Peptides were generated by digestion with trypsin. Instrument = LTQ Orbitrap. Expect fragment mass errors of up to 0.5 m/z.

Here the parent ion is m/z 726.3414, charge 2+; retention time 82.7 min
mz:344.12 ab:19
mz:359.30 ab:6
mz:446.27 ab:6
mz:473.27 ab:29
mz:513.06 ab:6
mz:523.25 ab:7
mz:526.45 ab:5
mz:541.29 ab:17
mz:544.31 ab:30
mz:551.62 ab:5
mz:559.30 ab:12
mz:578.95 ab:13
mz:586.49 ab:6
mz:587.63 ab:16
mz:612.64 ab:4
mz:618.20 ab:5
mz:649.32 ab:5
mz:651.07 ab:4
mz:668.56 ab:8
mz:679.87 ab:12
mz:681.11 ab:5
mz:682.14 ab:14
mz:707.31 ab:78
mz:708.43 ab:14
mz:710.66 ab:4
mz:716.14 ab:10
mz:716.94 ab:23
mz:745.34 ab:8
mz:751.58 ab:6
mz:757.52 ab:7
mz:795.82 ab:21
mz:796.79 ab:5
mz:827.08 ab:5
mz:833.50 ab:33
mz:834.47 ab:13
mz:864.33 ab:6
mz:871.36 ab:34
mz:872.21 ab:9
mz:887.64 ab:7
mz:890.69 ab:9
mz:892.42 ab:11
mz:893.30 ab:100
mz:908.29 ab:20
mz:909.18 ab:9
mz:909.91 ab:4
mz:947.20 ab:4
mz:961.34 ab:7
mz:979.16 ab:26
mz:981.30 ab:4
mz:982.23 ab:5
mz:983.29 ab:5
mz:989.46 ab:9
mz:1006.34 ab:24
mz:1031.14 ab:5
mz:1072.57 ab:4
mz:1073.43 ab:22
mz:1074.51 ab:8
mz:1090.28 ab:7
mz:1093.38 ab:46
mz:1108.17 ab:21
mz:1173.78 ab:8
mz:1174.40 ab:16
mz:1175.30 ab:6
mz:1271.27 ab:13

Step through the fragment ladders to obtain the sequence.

In neutral form, the 2+ precursor at m/z 726.3414 has a mass of 1450.668 Da.

Reading from the C-terminal end, the y series starts at water plus a proton (19.018):
y 344.12: +325.10 = an open gap
y 473.27: +129.15 = E
y 544.31: +71.04 = A
y 707.31: +163.00 = Y
y 893.30: +185.99 = W
y 1006.34: +113.04 = L/I
y 1093.38: +87.04 = S
Interval from the last y ion to the full peptide (MH+): 358.30 = an open gap

Beginning at a proton (1.007), read the b ions from the N-terminus:
b 559.30: +558.29 = an open gap
b 745.34: +186.04 = W
b 908.29: +162.95 = Y
b 979.16: +70.87 = A
b 1108.17: +129.01 = E
b 1271.27: +163.10 = Y
Taking water and the last b ion from MH+ leaves 162.39 = an open gap

Partial sequence: <358.30>SLWYAEY<162.39>. Mass does not tell L from I, so L stands for either.

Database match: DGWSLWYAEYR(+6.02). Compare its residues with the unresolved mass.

DGW weighs 358.128, for the gap of 358.30.
R(+6.02) weighs 162.121, for the gap of 162.39.
The peptide's calculated mass is 1450.661 Da.

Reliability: 99%
Interpreted peaks: 893.30 = y6+; 707.31 = y5+; 1093.38 = y8+; 544.31 = y4+; 473.27 = y3+; 979.16 = b8+; 1006.34 = y7+; 1108.17 = b9+; 908.29 = b7+; 344.12 = y2+; 708.43 = y5+ 13C; 1271.27 = b10+; 559.30 = b5+; 989.46 = y7-NH3+; 909.18 = b7+ 13C; 745.34 = b6+; 1090.28 = b9-H2O+; 961.34 = b8-H2O+